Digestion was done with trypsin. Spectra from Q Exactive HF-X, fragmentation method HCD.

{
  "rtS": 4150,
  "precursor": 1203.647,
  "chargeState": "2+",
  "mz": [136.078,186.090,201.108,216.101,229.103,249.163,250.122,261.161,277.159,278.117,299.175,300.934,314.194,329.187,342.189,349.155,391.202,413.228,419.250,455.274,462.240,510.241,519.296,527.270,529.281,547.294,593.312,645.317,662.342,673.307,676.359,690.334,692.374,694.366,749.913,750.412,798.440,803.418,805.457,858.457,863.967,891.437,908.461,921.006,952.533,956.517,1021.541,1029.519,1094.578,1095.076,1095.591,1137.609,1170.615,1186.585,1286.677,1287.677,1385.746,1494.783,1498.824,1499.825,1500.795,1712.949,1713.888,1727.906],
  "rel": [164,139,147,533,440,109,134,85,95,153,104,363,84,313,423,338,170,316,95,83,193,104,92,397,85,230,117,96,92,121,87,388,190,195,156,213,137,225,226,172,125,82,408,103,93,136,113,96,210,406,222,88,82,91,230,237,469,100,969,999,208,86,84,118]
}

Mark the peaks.
908.461	y8+
1021.541	y9+ +L
1712.949	y16+
216.101	b2+ +SQ
329.187	b3+ +I
547.294	b5+ +FA
694.366	b6+ +F
1029.519	b9+ +PTH
1286.677	b12+ +TGV
1385.746	b13+ +V
1498.824	b14+ +L
749.913	b14++
798.440	b15++ +P
863.967	b16++ +M
1094.578	b20++
891.437	y8-NH3+
529.281	b5-H2O+
676.359	b6-H2O+
519.296	a5+
299.175	internal IAN
342.189	internal LPM
349.155	internal ANY
391.202	internal NYL
413.228	internal PMIA
455.274	internal LPMI
462.240	internal IANY
527.270	internal PMIAN
593.312	internal PTHTGV
690.334	internal PMIANY
136.078	immonium Y
750.412	b14++ 13C
1095.076	b20++ 13C
1287.677	b12+ 13C
1499.825	b14+ 13C

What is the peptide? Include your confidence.
SQIFAFPTHTGVVLPMIANYLS
Confidence: high

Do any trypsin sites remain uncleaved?
Zero.

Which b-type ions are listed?
b2, b3, b5, b6, b9, b12, b13, b14, b15, b16 and b20.

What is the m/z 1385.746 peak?
The peak at m/z 1385.746 is assigned to b13+, which represents the first 13 residues (SQIFAFPTHTGVV), charge 1+.

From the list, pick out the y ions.
y8, y9 and y16.